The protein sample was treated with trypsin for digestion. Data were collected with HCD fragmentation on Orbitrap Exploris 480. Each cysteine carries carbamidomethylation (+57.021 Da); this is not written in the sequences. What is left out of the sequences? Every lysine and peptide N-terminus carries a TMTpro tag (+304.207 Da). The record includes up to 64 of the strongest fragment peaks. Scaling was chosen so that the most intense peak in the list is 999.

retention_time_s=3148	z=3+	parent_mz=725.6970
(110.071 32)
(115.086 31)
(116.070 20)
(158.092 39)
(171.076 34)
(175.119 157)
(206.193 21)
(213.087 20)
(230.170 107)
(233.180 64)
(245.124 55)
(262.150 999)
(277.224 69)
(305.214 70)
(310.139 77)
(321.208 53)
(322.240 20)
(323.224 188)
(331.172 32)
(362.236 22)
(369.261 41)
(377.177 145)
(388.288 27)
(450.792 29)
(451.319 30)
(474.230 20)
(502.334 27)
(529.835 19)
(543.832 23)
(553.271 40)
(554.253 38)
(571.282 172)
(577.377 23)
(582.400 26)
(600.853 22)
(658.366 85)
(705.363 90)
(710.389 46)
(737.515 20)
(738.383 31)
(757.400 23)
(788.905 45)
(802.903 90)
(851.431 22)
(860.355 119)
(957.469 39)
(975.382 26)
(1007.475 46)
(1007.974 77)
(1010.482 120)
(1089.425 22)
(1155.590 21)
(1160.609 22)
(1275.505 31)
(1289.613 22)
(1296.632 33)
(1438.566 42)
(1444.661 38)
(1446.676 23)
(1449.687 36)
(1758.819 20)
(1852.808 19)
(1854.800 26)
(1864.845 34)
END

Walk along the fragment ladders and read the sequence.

The precursor appears at m/z 725.6970 with charge 3+; its neutral mass is 2174.069 Da.

For the y series, read from the C-terminus and start from water plus a proton (19.018):
y1 175.119: +156.101 = R
y2 262.150: +87.031 = S
y3 377.177: +115.027 = D
y4 474.230: +97.053 = P
y5 571.282: +97.052 = P
y7 860.355: +289.073 = a gap that may be C(+57.02) + E (this step gives no order)
y8 975.382: +115.027 = D
y9 1089.425: +114.043 = N
y10 1275.505: +186.080 = W
y11 1438.566: +163.061 = Y
From the last y ion to the whole peptide (MH+): 736.51 = K(+304.21) with the terminal +304.21

Reading, N- to C-terminus: KYWND(289.073 Da)PPDSR (unresolved stretches are given as masses).

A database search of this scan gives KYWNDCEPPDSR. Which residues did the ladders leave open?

289.073 = C(+57.02)E (calculated 289.073)
Whole peptide: calculated 2174.071 Da, measured 2174.069.

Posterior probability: 99%
Explained peaks: 158.09 y1-NH3+, 175.12 y1+, 213.09 internal PD, 245.12 y2-NH3+, 262.15 y2+, 305.21 intact tag, 310.14 internal PPD, 369.26 b1++, 377.18 y3+, 450.79 b2++, 474.23 y4+, 543.83 b3++, 553.27 y5-H2O+, 554.25 y5-NH3+, 571.28 y5+, 600.85 b4++, 658.37 b5++, 737.52 b1+, 738.38 b6++, 802.90 b7++, 851.43 b8++, 860.36 y7+, 957.47 b10++, 975.38 y8+, 1089.43 y9+, 1275.51 y10+, 1438.57 y11+